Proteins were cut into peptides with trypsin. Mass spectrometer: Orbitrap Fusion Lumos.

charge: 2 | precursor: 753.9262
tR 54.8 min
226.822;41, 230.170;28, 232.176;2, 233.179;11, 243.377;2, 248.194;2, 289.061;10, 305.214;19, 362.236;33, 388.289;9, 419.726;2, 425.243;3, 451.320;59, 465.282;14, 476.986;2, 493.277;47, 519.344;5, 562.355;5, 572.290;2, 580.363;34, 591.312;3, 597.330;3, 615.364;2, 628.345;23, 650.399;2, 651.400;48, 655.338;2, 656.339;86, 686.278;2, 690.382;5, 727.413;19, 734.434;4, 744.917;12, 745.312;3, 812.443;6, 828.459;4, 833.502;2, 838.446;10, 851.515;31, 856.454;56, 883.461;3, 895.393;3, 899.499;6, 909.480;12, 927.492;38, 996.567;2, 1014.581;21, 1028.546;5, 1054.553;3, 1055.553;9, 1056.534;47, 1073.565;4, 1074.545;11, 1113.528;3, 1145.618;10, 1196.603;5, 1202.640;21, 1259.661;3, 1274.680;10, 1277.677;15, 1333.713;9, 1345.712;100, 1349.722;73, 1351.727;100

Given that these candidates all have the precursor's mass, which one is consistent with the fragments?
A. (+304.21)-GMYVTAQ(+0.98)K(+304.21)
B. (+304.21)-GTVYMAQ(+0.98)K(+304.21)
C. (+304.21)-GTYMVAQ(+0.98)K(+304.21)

A fits best.

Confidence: 0.99
Fragment ions: 305.214: intact tag, 362.236: b1, 451.320: y1, 465.282: a2, 493.277: b2, 562.355: y2-H2O, 580.363: y2, 628.345: a3, 651.400: y3, 656.339: b3, 734.434: y4-H2O, 744.917: precursor-H2O++, 828.459: a5, 833.502: y5-H2O, 838.446: b5-H2O, 851.515: y5, 856.454: b5, 899.499: a6, 909.480: b6-H2O, 927.492: b6, 996.567: y6-H2O, 1014.581: y6, 1028.546: a7, 1056.534: b7, 1145.618: y7